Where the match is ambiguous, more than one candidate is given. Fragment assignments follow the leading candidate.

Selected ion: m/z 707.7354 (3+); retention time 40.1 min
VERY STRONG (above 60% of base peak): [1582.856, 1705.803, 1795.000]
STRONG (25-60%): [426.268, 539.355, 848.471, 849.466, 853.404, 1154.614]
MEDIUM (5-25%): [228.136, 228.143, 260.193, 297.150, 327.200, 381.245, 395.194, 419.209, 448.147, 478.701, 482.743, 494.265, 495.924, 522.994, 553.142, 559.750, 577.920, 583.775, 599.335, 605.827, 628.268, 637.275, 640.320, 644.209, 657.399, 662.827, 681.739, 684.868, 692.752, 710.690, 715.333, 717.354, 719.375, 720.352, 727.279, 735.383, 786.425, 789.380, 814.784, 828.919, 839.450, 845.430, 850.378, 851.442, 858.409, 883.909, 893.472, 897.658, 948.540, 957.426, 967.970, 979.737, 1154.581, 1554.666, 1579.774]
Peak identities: 260.193 y2; 657.399 y6; 1154.614 y10; 684.868 y12++; 735.383 y13++; 1582.856 y14; 848.471 y15++; 1795.000 y16; 228.136 b2; 327.200 b3; 426.268 b4; 539.355 b5; 839.450 y15-H2O++
Best candidate: LNVVLITVDPERDTPAQLK
Chance of being right: 99%
Mods: none; Elemental formula: C94H161N25O30; Calculated mass: 2120.1841 Da; Precursor mass error: +0.1 ppm; Share of listed intensity explained: 40%; Bonds covered: 9 of 18; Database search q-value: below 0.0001; Protein match: SCO1/SenC family protein (CCNA_03618, A0A0H3CC20); Taxon: Caulobacter vibrioides

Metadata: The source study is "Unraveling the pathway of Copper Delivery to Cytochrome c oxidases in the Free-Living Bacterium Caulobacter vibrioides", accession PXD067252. This one is from Caulobacter vibrioides NA1000. The sample was digested using trypsin. The instrument was timsTOF Pro.